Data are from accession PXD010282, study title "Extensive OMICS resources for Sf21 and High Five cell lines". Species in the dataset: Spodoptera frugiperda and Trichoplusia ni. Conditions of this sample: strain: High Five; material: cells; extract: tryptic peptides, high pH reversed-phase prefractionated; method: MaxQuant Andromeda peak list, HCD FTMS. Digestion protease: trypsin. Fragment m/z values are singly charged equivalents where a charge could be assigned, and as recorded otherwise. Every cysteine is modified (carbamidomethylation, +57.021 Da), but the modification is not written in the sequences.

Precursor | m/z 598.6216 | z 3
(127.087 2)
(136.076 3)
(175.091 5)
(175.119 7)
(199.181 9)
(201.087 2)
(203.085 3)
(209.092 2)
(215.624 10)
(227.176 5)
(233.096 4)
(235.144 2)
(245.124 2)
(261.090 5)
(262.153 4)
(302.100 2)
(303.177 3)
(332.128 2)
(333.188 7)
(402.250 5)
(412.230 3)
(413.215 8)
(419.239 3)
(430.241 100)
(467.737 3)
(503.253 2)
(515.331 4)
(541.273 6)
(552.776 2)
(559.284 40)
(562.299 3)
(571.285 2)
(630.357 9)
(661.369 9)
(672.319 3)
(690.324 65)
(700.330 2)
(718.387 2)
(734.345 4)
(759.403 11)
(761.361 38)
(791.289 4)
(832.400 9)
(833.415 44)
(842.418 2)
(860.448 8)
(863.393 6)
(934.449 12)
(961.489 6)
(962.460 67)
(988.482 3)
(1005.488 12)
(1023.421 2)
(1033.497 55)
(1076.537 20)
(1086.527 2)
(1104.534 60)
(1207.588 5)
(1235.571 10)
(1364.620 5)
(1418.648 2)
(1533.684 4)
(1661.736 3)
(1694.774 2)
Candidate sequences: {"VYRIEGDEAAMEPASR": 0.99}
Modified residues: none; Formula: C75H120N22O27S; Calculated monoisotopic mass: 1792.8414 Da; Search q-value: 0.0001
Peak annotations:
136.076: immonium Y
175.091: int. AM-CO
175.119: y1
201.087: int. EA
203.085: int. AM
215.624: y4 2+
233.096: int. ME-CO
235.144: a2
261.090: int. ME
262.153: y2
302.100: int. EGD
332.128: int. AME
333.188: y3
412.230: y4-H2O
413.215: y4-NH3
419.239: b3
430.241: y4
541.273: y5-H2O
552.776: b10 2+
559.284: y5
562.299: int. YRIE
661.369: b5
672.319: y6-H2O
690.324: y6
718.387: b6
761.361: y7
832.400: y8
833.415: b7
962.460: b8
1033.497: b9
1076.537: a10
1086.527: b10-H2O
1104.534: b10
1235.571: b11
1364.620: b12
1694.774: y15